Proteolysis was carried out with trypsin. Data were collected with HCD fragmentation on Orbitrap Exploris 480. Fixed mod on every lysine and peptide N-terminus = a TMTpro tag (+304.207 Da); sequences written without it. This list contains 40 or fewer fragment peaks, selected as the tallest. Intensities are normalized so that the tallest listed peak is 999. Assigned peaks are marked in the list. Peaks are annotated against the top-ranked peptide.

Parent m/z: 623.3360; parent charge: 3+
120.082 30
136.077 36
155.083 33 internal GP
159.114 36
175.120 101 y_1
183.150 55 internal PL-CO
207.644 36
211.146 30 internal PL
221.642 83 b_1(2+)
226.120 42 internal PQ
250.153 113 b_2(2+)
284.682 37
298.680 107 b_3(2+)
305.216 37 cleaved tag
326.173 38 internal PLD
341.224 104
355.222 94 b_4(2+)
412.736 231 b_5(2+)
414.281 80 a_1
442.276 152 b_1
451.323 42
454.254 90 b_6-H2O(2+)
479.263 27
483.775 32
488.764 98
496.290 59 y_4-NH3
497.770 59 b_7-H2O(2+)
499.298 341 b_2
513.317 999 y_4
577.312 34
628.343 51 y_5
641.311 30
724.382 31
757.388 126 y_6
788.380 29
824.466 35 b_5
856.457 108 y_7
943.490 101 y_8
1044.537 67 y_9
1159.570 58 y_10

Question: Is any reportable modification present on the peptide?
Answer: Modifications to report: none.

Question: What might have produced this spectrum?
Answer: HGPLDTSVEDPQLR (0.99)

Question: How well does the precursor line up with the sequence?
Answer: m/z calculated: 623.3326. Resulting error: +5.4 ppm.

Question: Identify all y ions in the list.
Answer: y1, y4, y5, y6, y7, y8, y9 and y10.

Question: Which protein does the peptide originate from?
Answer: Arf-GAP with GTPase, ANK repeat and PH domain-containing protein 2 (Agap2, Q3UHD9), residues 1073 to 1086.

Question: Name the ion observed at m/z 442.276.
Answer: m/z 442.276: b_1, the first residue (H), charge 1+.